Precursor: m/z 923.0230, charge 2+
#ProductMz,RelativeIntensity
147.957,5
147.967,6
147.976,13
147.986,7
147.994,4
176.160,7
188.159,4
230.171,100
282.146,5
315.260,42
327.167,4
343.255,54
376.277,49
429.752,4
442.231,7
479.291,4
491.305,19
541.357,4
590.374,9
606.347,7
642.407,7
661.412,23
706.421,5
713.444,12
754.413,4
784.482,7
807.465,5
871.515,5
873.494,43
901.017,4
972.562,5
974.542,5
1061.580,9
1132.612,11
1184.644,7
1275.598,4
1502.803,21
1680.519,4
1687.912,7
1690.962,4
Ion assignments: 230.171 cleaved tag, 315.260 a1, 343.255 b1, 376.277 y1, 442.231 int. PTTAA, 491.305 y2, 541.357 b3, 590.374 y3, 642.407 b4, 661.412 y4, 713.444 b5, 784.482 b6, 871.515 b7, 873.494 y6, 972.562 b8, 974.542 y7, 1061.580 y8, 1132.612 y9, 1184.644 b10, 1502.803 y13
Leading candidate: [TMT6plex]-LPTTAASTPDAVDK[TMT6plex] (0.65); [TMT6plex]-IPTTAASTPDAVDK[TMT6plex] (0.35)
Leucine and isoleucine cannot be told apart here.
Precursor neutral mass: 1844.031 Da

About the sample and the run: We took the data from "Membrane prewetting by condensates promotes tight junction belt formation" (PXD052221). The sample derives from Canis lupus familiaris. enzyme=trypsin. Instrument used: Orbitrap Fusion Lumos.